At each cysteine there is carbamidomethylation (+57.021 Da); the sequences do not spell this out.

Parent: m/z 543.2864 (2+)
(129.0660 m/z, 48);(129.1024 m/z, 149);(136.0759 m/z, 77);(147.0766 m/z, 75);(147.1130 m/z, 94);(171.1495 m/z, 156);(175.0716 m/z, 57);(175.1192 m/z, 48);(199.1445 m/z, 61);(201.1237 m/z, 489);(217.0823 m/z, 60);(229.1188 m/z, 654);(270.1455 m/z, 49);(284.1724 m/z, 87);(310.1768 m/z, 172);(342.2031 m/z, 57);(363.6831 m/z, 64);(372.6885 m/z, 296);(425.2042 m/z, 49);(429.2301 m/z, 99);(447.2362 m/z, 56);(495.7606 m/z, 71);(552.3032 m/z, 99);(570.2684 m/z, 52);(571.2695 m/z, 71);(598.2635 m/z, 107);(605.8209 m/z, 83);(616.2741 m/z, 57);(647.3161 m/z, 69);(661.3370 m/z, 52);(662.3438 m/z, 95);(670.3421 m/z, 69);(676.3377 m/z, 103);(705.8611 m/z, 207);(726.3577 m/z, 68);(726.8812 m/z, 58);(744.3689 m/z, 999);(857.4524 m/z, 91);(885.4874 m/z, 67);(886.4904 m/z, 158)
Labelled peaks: 147.1130 y1 +K, 284.1724 y2 +H, 447.2362 y3 +Y, 647.3161 y5 +AE, 744.3689 y6 +P, 372.6885 y6^2, 857.4524 y7 +L, 429.2301 y7^2, 229.1188 b2 +DL, 342.2031 b3 +L, 129.1024 y1-H2O, 726.3577 y6-H2O, 363.6831 y6-H2O^2, 201.1237 a2, 598.2635 PAEYH internal, 136.0759 Y immonium
Possible sequences:
#1 DLLPAEYHK: secure, 99%
Chemical formula: C50H76N12O15 | Calculated monoisotopic mass: 1084.5553 Da | Cleavages seen: 6 of 8 | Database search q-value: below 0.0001 | Precursor neutral mass: 1084.558 Da | Residues whose order the peaks leave open: D1-L2, A5-E6

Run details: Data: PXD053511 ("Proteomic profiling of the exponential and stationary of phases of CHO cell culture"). Organism of origin: Cricetulus griseus. Sample conditions: strain: CHO-K1GS (non-antibody producing); material: cell pellet; medium: CD FortiCHO with 4 mM L-glutamine; treatment: cycloheximide before harvest; dose: 100 µg/ml for 5 min; time: 96 h (exponential phase). The enzyme used for digestion was trypsin. Instrument and fragmentation method: Orbitrap Eclipse, HCD.